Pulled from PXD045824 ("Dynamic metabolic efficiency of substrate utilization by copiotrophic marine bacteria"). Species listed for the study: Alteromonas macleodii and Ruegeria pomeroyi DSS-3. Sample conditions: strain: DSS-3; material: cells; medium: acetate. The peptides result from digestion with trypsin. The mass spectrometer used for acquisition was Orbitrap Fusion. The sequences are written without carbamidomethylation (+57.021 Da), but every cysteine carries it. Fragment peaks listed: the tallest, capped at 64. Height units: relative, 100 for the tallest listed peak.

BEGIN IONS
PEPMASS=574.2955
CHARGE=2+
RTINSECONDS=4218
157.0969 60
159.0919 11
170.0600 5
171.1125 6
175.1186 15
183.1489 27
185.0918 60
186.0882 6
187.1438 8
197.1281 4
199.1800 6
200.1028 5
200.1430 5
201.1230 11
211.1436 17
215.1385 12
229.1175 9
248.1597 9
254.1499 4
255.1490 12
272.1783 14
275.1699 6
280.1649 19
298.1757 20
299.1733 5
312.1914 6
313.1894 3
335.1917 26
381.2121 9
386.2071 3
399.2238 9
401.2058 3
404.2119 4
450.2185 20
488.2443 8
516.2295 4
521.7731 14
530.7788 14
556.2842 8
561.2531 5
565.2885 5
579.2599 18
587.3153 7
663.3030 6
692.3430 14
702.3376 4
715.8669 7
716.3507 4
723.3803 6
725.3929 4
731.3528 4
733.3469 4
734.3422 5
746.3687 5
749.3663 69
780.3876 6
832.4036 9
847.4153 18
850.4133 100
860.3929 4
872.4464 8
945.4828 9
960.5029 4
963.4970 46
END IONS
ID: SPLTGLEDSTK [99%]
Modified residues: none; Chemical formula: C48H82N12O20; Monoisotopic mass: 1146.5768 Da; Matched intensity: 72%; Bonds covered: 9 of 10; From protein: 4-hydroxy-tetrahydrodipicolinate synthase (dapA, Q5LMK7); Neutral mass: 1146.576 Da
Ion assignments:
a2: 157.0969
internal GL: 171.1125
internal PL-28: 183.1489
b2: 185.0918
internal LT-28: 187.1438
internal LT-18: 197.1281
internal PL: 211.1436
internal LT: 215.1385
y2: 248.1597
b3-18: 280.1649
b3: 298.1757
internal PLT: 312.1914
y3: 335.1917
b4-18: 381.2121
b4: 399.2238
y4: 450.2185
y10-18(2+): 521.7731
y10(2+): 530.7788
y5-18: 561.2531
precursor-18(2+): 565.2885
y5: 579.2599
y6: 692.3430
y7-18: 731.3528
y7: 749.3663
y8-18: 832.4036
y8: 850.4133
y9-18: 945.4828
y9: 963.4970